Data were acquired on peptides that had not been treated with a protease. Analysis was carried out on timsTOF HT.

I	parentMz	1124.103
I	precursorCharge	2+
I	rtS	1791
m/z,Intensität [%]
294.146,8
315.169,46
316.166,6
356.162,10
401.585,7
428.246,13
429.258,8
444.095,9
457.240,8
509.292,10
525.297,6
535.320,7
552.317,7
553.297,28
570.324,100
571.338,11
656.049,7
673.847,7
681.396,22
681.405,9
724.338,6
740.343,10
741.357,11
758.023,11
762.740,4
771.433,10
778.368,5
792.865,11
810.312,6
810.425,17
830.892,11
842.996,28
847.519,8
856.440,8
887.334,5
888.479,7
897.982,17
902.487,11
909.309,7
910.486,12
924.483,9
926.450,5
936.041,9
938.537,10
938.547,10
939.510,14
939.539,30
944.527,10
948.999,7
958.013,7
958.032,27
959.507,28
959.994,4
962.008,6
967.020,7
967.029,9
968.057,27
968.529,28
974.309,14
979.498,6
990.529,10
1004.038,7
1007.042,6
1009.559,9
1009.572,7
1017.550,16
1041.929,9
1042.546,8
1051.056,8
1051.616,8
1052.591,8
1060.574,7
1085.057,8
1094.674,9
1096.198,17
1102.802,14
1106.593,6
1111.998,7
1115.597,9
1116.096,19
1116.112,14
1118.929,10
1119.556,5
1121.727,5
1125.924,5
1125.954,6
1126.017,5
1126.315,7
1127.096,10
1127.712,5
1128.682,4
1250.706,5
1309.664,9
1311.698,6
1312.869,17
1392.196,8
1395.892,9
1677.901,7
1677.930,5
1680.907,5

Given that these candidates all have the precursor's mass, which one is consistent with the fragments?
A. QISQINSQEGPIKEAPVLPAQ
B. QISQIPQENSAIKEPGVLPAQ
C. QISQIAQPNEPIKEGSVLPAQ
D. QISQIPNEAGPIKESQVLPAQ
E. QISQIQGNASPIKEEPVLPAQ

Best fit: B

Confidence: high
Fragment matches:
| m/z | ion |
|---|---|
| 315.17 | y(3) |
| 428.25 | y(4) |
| 457.24 | b(4) |
| 535.32 | internal-PGVLPA |
| 552.32 | b(5)-H2O |
| 553.30 | b(5)-NH3 |
| 570.32 | b(5) |
| 681.40 | y(7) |
| 810.43 | y(8) |
| 910.49 | b(17)(2+) |
| 924.48 | b(8) |
| 938.54 | y(9) |
| 958.01 | b(18)-H2O(2+) |
| 967.02 | b(18)(2+) |
| 1007.04 | b(19)-NH3(2+) |
| 1042.55 | b(20)-NH3(2+) |
| 1051.06 | b(20)(2+) |
| 1051.62 | y(10) |
| 1115.60 | p-NH3(2+) |
| 1116.10 | p-NH3(2+) iso1 |
| 1309.66 | b(12) |
| 1677.90 | y(16) |